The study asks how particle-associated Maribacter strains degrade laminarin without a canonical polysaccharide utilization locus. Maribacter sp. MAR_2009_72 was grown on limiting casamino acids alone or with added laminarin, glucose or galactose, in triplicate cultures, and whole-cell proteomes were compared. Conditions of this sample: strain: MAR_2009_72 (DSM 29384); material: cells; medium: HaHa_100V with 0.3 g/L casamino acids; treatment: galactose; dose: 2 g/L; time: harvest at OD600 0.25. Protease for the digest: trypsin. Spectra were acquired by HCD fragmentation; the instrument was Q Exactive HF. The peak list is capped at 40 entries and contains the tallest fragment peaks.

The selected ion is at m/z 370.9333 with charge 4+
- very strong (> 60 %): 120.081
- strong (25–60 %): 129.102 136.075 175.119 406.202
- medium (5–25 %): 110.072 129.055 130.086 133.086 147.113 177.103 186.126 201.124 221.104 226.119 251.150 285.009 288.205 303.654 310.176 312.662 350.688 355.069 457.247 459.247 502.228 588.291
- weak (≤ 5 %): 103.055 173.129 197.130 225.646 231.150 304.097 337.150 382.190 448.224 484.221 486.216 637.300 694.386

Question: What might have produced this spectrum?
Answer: GKFDGFEDKFYK
Est. probability: 99%

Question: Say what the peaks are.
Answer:
mz,ion
120.08,immonium F
129.10,y(1)-H2O
130.09,y(1)-NH3
136.08,immonium Y
147.11,y(1)
186.13,b(2)
310.18,y(2)
350.69,y(5)++
406.20,y(6)-H2O++
448.22,b(4)
457.25,y(3)

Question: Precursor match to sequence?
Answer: Theoretical m/z = 370.9331, thus error = +0.4 ppm.

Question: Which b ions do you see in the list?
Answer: b2 and b4.

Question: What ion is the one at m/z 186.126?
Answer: That peak, m/z 186.126, is b(2): the first 2 residues (GK), charge 1+.